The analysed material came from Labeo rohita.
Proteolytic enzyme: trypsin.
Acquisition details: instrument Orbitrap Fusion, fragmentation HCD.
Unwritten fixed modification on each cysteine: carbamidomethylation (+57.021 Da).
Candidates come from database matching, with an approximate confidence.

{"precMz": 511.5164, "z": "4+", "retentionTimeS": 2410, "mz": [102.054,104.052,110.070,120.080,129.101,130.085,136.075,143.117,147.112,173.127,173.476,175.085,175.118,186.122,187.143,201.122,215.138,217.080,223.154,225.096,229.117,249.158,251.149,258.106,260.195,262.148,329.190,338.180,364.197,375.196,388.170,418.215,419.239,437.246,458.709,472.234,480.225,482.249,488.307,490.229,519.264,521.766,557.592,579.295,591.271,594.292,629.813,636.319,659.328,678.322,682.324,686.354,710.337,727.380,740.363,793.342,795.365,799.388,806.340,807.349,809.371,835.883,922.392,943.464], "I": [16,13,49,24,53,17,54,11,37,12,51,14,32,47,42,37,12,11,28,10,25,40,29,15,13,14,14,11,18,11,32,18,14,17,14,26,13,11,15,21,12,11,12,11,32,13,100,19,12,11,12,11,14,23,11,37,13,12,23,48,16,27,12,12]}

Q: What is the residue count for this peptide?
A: Peptide length = 17 residues.

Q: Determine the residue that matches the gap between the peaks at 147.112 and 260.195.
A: A difference of 113.083 is observed; it matches leucine or isoleucine (L/I), residue mass 113.084.

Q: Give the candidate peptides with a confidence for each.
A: HISVMEQHHQQTVDLLK
Confidence in the match: secure

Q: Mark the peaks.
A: 147.112: y1, 260.195: y2, 187.143: y3++, 488.307: y4, 251.149: b2, 338.180: b3, 437.246: b4, 835.883: b14++, 557.592: b14+++, 129.101: y1-H2O, 130.085: y1-NH3, 419.239: b4-H2O, 223.154: a2, 102.054: imm. E, 104.052: imm. M, 110.070: imm. H

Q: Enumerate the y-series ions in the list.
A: y1, y2, y3 and y4.